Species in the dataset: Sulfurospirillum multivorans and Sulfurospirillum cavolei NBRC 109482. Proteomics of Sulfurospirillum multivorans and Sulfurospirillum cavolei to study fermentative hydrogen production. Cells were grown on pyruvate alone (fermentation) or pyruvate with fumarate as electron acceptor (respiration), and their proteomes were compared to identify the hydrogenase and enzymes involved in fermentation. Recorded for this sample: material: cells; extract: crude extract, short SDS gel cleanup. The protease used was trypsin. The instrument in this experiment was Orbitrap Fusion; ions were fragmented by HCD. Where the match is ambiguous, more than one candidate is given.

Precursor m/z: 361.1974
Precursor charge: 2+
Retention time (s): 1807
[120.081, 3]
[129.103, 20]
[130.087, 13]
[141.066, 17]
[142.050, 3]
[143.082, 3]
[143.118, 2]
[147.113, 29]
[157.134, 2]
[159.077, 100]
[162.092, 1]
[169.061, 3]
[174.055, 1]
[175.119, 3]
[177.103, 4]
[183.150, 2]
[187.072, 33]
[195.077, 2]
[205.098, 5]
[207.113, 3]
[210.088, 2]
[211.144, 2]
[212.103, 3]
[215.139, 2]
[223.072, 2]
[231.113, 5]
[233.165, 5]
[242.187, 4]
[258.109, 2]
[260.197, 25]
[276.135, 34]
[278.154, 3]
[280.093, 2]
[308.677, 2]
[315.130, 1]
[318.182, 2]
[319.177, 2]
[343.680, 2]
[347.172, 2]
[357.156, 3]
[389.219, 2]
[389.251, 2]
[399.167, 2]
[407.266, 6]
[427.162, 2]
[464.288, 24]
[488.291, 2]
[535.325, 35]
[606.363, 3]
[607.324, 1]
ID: DAAGFIK
Confidence: confident
Theoretical neutral mass: 720.3806 Da
Share of listed intensity explained: 81%
From protein: Argininosuccinate synthase (argG, A0AA86ANM8)
Location: 384-390
Species: Sulfurospirillum multivorans
Order taken from the database: none
Annotation: 120.081 (F immonium), 129.103 (y1-H2O), 130.087 (y1-NH3), 143.082 (internal-AA), 147.113 (y1), 159.077 (a2), 169.061 (b2-H2O), 177.103 (internal-GF-CO), 187.072 (b2), 205.098 (internal-GF), 242.187 (y2-H2O), 258.109 (b3), 260.197 (y2), 276.135 (internal-AGF), 315.130 (b4), 318.182 (internal-GFI), 347.172 (internal-AAGF), 389.219 (internal-AGFI), 407.266 (y3), 464.288 (y4), 535.325 (y5), 606.363 (y6)